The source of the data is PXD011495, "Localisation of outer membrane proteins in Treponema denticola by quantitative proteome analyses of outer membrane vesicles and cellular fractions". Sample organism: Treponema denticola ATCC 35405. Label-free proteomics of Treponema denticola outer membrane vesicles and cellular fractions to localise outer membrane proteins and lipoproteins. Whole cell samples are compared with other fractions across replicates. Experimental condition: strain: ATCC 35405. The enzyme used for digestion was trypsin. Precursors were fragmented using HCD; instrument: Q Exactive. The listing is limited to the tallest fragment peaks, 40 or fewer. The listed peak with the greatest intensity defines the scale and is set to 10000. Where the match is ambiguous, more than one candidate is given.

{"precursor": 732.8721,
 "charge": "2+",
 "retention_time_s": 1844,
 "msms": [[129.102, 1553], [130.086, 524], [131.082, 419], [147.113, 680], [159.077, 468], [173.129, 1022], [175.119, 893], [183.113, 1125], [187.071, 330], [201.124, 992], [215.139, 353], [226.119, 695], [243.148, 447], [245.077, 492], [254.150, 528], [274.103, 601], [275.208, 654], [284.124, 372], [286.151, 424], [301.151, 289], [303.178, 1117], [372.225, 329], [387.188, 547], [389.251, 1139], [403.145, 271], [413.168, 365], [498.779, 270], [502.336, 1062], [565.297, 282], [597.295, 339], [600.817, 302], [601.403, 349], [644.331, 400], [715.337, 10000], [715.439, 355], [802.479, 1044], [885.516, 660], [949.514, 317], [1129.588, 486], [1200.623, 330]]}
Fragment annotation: 129.102: y1-H2O, 130.086: y1-NH3, 147.113: y1, 173.129: a2, 183.113: b2-H2O, 201.124: b2, 254.150: b3-H2O, 274.103: internal-SAD, 275.208: y2, 301.151: internal-SNV, 372.225: y3-NH3, 387.188: b4, 389.251: y3, 403.145: internal-SADE, 502.336: y4, 565.297: y10-CH4SO++, 597.295: y10++, 601.403: y5, 802.479: y7, 885.516: y8-CH4SO, 949.514: y8, 1129.588: y10-CH4SO, 1200.623: y11-CH4SO
Candidate sequences:
  LSADEM(ox)SNVLNKK (confidence 99%)
Modified residues: oxidation on M6 | Intensity explained: 46% | Bonds covered: 10 of 12 | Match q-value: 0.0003 | Protein match: Acetate kinase (ackA, Q73P66) | Protein's organism: Treponema denticola | Measured neutral mass: 1463.730 Da | Order taken from the database: L1-S2, S7-N8